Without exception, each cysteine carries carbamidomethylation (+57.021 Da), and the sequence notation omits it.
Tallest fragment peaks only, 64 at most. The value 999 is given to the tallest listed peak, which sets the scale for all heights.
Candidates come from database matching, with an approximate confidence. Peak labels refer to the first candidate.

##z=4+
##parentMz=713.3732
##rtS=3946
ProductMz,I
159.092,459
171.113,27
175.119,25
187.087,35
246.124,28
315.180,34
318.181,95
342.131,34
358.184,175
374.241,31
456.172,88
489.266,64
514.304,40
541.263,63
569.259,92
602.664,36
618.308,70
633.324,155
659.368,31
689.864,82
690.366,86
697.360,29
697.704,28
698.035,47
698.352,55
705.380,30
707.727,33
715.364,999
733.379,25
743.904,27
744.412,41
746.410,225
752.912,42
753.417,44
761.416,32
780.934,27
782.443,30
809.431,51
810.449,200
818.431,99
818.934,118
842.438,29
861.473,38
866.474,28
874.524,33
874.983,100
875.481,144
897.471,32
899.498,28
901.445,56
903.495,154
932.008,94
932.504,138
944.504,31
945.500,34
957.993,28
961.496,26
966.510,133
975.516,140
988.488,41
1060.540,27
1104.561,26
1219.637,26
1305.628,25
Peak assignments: y3 = 374.241, y4 = 489.266, y5 = 618.308, y6 = 715.364, y6^2 = 358.184, y7 = 901.445, y8 = 988.488, b2 = 171.113, b3 = 318.181, b7 = 782.443, b8 = 897.471, b11 = 1219.637, b14^2 = 752.912, b15^2 = 818.431, b16^2 = 874.983, b17^2 = 932.008, b18^2 = 975.516, y6-H2O = 697.360, b5-H2O = 514.304, b14-H2O^2 = 743.904, b14-NH3^2 = 744.412, b15-H2O^2 = 809.431, b16-NH3^2 = 866.474, b18-H2O^2 = 966.510, int PED = 342.131, int PEDN = 456.172, int PEDNI = 569.259, immonium W = 159.092, b14^2 M+1 = 753.417, b15^2 M+1 = 818.934, b16^2 M+1 = 875.481, b17^2 M+1 = 932.504
Best match: GLFITIHDKGHIATMLNSWPEDNIK (prob. 99%)
Modified residues: none
Elemental formula: C129H200N34O37S
Calculated monoisotopic mass: 2849.4534 Da
Precursor error: +3.6 ppm
Intensity explained: 67%
Backbone bonds with an ion: 14 of 24
Protein match: NADP-dependent malic enzyme, mitochondrial (Me3, Q8BMF3)
Taxon: Mus musculus
Neutral mass: 2849.464 Da
Residues whose order the peaks leave open: G1-L2, I4-H7, K9-H11, I12-T14, N23-K25

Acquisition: The analysed material came from Mus musculus. Experimental condition: material: tibialis anterior muscle (pooled); extract: diGly (K-ε-GG) ubiquitin remnant peptide enrichment. Cleaved with trypsin. Acquisition details: instrument Orbitrap Fusion Lumos, fragmentation HCD.